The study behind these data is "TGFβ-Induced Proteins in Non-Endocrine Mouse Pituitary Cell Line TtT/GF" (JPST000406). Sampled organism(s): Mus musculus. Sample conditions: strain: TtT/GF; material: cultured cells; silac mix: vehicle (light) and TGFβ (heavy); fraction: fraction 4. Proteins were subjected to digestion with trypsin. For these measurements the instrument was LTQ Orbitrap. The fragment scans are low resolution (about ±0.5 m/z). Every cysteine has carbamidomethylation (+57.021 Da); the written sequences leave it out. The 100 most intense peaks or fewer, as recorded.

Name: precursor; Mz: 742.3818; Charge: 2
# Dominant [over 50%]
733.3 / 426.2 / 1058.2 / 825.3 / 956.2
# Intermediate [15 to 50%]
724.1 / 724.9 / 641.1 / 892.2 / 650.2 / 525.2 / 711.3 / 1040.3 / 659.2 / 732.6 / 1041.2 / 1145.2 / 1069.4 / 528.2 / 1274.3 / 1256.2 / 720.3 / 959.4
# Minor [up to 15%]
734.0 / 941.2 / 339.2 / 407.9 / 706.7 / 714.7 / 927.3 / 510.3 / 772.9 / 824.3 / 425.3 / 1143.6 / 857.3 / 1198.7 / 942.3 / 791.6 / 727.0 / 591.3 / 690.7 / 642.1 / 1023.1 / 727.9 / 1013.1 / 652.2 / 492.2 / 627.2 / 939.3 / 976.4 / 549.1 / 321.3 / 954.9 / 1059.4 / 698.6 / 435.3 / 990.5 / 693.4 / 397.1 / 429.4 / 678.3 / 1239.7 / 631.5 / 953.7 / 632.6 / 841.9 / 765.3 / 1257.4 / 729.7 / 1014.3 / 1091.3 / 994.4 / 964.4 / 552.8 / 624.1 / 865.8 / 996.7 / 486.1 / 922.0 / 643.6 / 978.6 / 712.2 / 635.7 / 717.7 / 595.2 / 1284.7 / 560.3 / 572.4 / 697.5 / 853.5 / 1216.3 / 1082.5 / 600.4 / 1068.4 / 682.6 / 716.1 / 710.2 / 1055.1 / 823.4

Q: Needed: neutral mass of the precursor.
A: 1482.749 Da, which is the difference m/z − 1.00728 multiplied by 2.

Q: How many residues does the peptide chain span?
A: 13 residues.

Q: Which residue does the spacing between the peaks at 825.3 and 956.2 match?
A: A gap of 130.9 fits methionine (M), residue mass 131.0.

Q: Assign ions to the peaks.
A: 339.2 y3 +EGK[+6.0201]; 426.2 y4 +S; 525.2 y5 +V; 711.3 y6 +W; 825.3 y7 +N; 956.2 y8 +M; 1069.4 y9 +L; 1198.7 y10 +E; 650.2 y11++ +T; 706.7 y12++ +L; 528.2 b5; 659.2 b6 +M; 959.4 b8 +NW; 1058.2 b9 +V; 1274.3 b11 +SE; 939.3 y8-NH3; 397.1 b4-H2O; 510.3 b5-H2O; 1040.3 b9-H2O; 641.1 b6-H2O or y11-H2O++; 733.3 precursor-H2O++; 712.2 y6 isotope; 1041.2 b9-H2O isotope; 1059.4 b9 isotope

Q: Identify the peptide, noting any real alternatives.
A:
  ALTELMNWVSEGK[+6.0201]	99%

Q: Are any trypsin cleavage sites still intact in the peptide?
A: Zero missed sites.